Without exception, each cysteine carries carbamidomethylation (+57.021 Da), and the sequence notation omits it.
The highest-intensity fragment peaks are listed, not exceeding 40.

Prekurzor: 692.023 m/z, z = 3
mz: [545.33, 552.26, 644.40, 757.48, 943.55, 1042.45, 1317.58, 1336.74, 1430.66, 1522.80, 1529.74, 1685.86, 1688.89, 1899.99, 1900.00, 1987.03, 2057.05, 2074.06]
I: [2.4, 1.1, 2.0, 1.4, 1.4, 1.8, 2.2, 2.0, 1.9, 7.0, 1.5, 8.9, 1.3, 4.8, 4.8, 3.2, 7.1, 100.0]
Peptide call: SSK(+86.04)YGEGHQAWIVGIVEK (prob. 0.85)
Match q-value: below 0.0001
Protein match: Selenide, water dikinase 2 (Sephs2, P97364)
Species: Mus musculus
Peak assignments: 2074.06 (precursor); 1685.86 (y15); 1522.80 (y14); 1900.00 (y16); 1987.03 (y17); 545.33 (y5); 1317.58 (b11); 644.40 (y6); 1336.74 (y12); 1430.66 (b12); 1042.45 (b9-H2O); 1529.74 (b13); 757.48 (y7); 943.55 (y8); 552.26 (b4)

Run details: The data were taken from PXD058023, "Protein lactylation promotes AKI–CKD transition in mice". The biological material was derived from Mus musculus. Experimental condition: material: kidney. The enzyme used for digestion was trypsin. MS used: timsTOF Pro. Fragment m/z values are singly charged equivalents where a charge could be assigned, and as recorded otherwise.